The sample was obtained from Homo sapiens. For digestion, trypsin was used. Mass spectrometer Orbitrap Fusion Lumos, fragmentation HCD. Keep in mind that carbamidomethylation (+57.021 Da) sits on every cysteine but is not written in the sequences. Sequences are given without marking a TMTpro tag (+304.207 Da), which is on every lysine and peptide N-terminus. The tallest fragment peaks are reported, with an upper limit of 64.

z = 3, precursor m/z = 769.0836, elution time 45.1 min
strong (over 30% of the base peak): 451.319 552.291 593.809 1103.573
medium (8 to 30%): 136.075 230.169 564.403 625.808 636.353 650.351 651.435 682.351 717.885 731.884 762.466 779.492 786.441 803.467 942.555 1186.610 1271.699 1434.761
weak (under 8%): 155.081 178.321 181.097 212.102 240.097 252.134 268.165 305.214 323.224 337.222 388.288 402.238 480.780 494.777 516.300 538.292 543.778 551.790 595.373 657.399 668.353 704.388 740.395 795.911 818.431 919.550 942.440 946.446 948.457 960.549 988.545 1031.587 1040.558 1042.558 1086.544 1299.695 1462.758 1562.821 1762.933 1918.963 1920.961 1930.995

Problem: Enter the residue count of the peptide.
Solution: The peptide is 14 residues long.

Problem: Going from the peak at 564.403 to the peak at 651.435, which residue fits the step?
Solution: The separation is 87.032, consistent with serine (S) at residue mass 87.032.

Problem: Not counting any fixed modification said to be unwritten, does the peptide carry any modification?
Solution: Yes. To be listed: oxidation on M8.

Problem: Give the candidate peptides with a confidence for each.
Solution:
  RNVEGQDM(ox)LYQSLK	0.99

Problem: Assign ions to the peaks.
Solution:
552.291 → b7^2
451.319 → y1
1103.573 → b7
625.808 → b8^2
651.435 → y3
650.351 → y8-H2O^2
136.075 → imm Y
564.403 → y2
779.492 → y4
762.466 → y4-NH3
1186.610 → b8-CH4SO
942.555 → y5
682.351 → b9^2
803.467 → b4
786.441 → b4-NH3
305.214 → intact tag
494.777 → b6^2
1086.544 → b7-NH3
657.399 → b3-NH3
1299.695 → y8-H2O
988.545 → b6
543.778 → b7-NH3^2
402.238 → b4^2
960.549 → a6
1462.758 → b10-CH4SO

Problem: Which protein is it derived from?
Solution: AP-1 complex subunit beta-1 (AP1B1, Q10567), residues 888 to 901 (shared; other genes: 1).

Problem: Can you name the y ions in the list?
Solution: y1, y2, y3, y4 and y5.